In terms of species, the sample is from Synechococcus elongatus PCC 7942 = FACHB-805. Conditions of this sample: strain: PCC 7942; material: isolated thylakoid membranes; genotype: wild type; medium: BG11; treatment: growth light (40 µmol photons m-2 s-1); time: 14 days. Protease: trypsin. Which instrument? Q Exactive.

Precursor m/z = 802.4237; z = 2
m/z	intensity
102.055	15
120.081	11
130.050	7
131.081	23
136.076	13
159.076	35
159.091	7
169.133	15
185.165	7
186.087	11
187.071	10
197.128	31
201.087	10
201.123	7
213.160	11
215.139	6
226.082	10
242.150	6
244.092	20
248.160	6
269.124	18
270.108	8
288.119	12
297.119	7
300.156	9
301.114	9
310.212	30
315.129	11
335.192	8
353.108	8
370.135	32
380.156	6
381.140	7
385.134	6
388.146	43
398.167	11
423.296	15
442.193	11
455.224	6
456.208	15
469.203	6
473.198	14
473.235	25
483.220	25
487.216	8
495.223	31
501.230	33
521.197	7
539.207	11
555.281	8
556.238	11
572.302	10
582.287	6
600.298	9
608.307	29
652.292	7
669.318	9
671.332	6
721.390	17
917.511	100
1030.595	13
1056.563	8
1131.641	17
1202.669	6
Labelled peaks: 248.160 = y2, 335.192 = y3, 495.223 = y4, 608.307 = y5, 721.390 = y6, 917.511 = y8, 1030.595 = y9, 1131.641 = y10, 1202.669 = y11, 159.076 = b2, 288.119 = b3, 473.198 = b5, 270.108 = b3-H2O, 385.134 = b4-NH3, 556.238 = b6-H2O, 669.318 = b7-H2O, 131.081 = a2, 297.119 = int. AEN-H2O, 310.212 = int. IPV, 315.129 = int. AEN, 423.296 = int. IPVI, 102.055 = E immonium
Proposed peptides:
1. SAENATIPVILC(+57.02)STK | 0.99
Mods: carbamidomethylation on C12; Chemical formula: C68H118N18O24S; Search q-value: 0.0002; Order not fixed by the main ion series: S1-A2, P8-V9, T14-K15